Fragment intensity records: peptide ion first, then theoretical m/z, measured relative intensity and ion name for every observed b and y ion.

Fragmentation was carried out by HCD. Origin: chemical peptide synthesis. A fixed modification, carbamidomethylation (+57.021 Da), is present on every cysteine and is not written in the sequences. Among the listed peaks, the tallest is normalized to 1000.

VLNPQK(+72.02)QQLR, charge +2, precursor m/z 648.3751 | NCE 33
[175.119 85] "y(1)"
[213.160 268] "b(2)"
[288.203 41] "y(2)"
[327.203 88] "b(3)"
[372.722 6] "y(5)²⁺"
[416.262 65] "y(3)"
[436.751 23] "y(6)²⁺"
[485.277 679] "y(7)²⁺"
[504.777 14] "b(8)²⁺"
[542.299 60] "y(8)²⁺"
[544.320 155] "y(4)"
[744.436 226] "y(5)"
[872.495 122] "y(6)"
[969.548 1000] "y(7)"
[1008.547 4] "b(8)"
[1083.591 338] "y(8)"
[1196.675 18] "y(9)"

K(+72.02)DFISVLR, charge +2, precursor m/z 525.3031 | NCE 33
[175.119 244] "y(1)"
[288.203 131] "y(2)"
[316.150 429] "b(2)"
[387.271 82] "y(3)"
[463.219 403] "b(3)"
[474.303 717] "y(4)"
[576.303 12] "b(4)"
[587.388 443] "y(5)"
[734.456 1000] "y(6)"
[849.483 713] "y(7)"

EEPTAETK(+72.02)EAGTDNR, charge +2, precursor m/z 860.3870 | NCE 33
[175.119 1000] "y(1)"
[259.092 335] "b(2)"
[289.162 464] "y(2)"
[505.237 92] "y(4)"
[562.258 374] "y(5)"
[633.295 437] "y(6)"
[731.344 265] "y(13)²⁺"
[762.338 526] "y(7)"
[773.331 130] "b(14)²⁺"
[962.454 291] "y(8)"
[1192.544 431] "y(10)"
[1263.581 347] "y(11)"
[1364.629 184] "y(12)"
[1461.682 193] "y(13)"

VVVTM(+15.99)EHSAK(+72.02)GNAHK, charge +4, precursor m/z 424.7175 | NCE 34
[147.113 691] "y(1)"
[199.144 1000] "b(2)"
[284.172 776] "y(2)"
[355.209 226] "y(3)"
[511.262 708] "y(9)²⁺"
[526.273 932] "y(5)"
[575.784 237] "y(10)²⁺"
[649.301 193] "y(11)²⁺"
[699.825 934] "y(12)²⁺"
[726.389 367] "y(6)"
[749.359 190] "y(13)²⁺"
[797.426 560] "y(7)"
[884.458 958] "y(8)"
[1021.517 308] "y(9)"
[1150.560 222] "y(10)"

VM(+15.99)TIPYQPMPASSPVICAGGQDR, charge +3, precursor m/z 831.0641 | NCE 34
[175.119 1000] "y(1)"
[238.117 268] "y(4)²⁺"
[247.111 500] "b(2)"
[290.146 66] "y(2)"
[348.159 511] "b(3)"
[461.243 324] "b(4)"
[532.247 387] "y(5)"
[558.296 252] "b(5)"
[603.284 499] "y(6)"
[849.417 230] "b(7)"

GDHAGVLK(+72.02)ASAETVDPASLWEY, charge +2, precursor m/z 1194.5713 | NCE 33
[310.115 174] "b(3)"
[381.152 243] "b(4)"
[497.203 266] "y(3)"
[537.242 657] "b(6)"
[650.326 554] "b(7)"
[850.442 1000] "b(8)"
[865.409 349] "y(7)"
[921.479 693] "b(9)"
[1008.511 426] "b(10)"
[1079.548 305] "b(11)"
[1208.591 488] "b(12)"
[1309.638 475] "b(13)"
[1408.707 228] "b(14)"
[1523.734 977] "b(15)"
[1891.940 273] "b(19)"

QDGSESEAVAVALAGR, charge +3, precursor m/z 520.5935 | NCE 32
[175.119 628] "y(1)"
[232.140 314] "y(2)"
[303.178 463] "y(3)"
[416.262 770] "y(4)"
[487.299 1000] "y(5)"
[517.189 74] "b(5)"
[522.296 225] "y(11)²⁺"
[586.367 413] "y(6)"
[630.333 31] "y(13)²⁺"
[657.404 471] "y(7)"
[716.357 253] "y(15)²⁺"
[733.263 217] "b(7)"
[756.473 19] "y(8)"
[804.301 521] "b(8)"
[903.369 78] "b(9)"
[974.406 119] "b(10)"

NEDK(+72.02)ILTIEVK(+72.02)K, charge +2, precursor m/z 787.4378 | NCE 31
[147.113 375] "y(1)"
[244.093 526] "b(2)"
[347.229 603] "y(2)"
[359.120 351] "b(3)"
[443.729 14] "b(7)²⁺"
[446.297 225] "y(3)"
[500.271 16] "b(8)²⁺"
[559.236 636] "b(4)"
[564.793 27] "b(9)²⁺"
[575.340 269] "y(4)"
[614.327 4] "b(10)²⁺"
[672.320 234] "b(5)"
[688.424 258] "y(5)"
[785.404 47] "b(6)"
[789.472 634] "y(6)"
[886.452 21] "b(7)"
[902.556 1000] "y(7)"
[999.536 3] "b(8)"
[1015.640 432] "y(8)"
[1128.578 3] "b(9)"
[1215.756 82] "y(9)"
[1227.647 4] "b(10)"
[1330.783 187] "y(10)"

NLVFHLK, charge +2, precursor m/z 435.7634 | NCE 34
[147.113 1000] "y(1)"
[228.134 406] "b(2)"
[260.197 260] "y(2)"
[327.203 212] "b(3)"
[397.256 523] "y(3)"
[544.324 780] "y(4)"
[643.393 833] "y(5)"
[756.477 78] "y(6)"

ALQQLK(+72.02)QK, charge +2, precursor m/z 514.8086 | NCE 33
[147.113 217] "y(1)"
[185.128 526] "b(2)"
[275.171 354] "y(2)"
[294.689 17] "y(4)²⁺"
[313.187 191] "b(3)"
[422.748 67] "y(6)²⁺"
[441.246 104] "b(4)"
[475.287 1000] "y(3)"
[479.290 29] "y(7)²⁺"
[554.330 30] "b(5)"
[588.372 782] "y(4)"
[716.430 777] "y(5)"
[754.446 16] "b(6)"
[844.489 777] "y(6)"
[957.573 31] "y(7)"